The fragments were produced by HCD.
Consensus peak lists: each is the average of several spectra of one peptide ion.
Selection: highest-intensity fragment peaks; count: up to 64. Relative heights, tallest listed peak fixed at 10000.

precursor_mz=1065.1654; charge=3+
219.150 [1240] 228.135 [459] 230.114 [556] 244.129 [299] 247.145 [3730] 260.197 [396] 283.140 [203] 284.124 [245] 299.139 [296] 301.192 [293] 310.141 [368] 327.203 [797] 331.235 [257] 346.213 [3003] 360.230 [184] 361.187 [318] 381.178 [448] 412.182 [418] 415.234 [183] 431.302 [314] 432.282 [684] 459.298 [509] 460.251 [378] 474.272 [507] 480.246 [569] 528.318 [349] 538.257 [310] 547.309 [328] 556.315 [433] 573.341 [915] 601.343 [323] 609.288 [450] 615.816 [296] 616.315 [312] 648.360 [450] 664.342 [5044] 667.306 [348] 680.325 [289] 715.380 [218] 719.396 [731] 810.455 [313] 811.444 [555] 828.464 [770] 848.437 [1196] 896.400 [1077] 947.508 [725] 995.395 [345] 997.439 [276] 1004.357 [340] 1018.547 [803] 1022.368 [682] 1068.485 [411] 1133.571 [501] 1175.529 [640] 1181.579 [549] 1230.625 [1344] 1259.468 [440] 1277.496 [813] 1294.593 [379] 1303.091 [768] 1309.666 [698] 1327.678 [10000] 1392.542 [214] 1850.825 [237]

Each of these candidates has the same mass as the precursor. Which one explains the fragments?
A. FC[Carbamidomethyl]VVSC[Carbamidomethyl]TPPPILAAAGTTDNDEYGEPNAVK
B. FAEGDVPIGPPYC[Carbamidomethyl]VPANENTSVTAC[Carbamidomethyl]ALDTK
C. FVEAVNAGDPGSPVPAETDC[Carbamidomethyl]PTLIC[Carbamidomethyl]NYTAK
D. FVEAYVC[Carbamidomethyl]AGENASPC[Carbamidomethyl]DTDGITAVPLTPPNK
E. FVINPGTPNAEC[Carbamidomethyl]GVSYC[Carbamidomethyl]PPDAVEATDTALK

Which one? E, FVINPGTPNAEC[Carbamidomethyl]GVSYC[Carbamidomethyl]PPDAVEATDTALK.

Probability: 0.99
Assigned peaks:
- y(13), 1327.678
- y(13)++, 664.342
- b(2), 247.145
- y(12), 1230.625
- a(2), 219.150
- y(8), 848.437
- y(10), 1018.547
- VIN internal, 327.203
- y(25)-H2O++, 1303.091
- y(7), 719.396
- y(9), 947.508
- y(13)-H2O, 1309.666
- y(4), 432.282
- y(22)-H2O++, 1175.529
- PPDAV internal, 480.246
- b(4), 474.272
- y(11), 1133.571
- IN internal, 228.135
- y(6), 648.360
- PPDAVE internal, 609.288
- PPDA internal, 381.178
- PNAE internal, 412.182
- y(2), 260.197
- PPD internal, 310.141
- y(5), 547.309
- y(12)++ M+1, 616.315
- PGTPNA internal, 538.257
- GVS internal, 244.129
- y(12)++, 615.816
- y(3), 331.235
- PDA internal, 284.124
- PNA internal, 283.140
- b(3), 360.230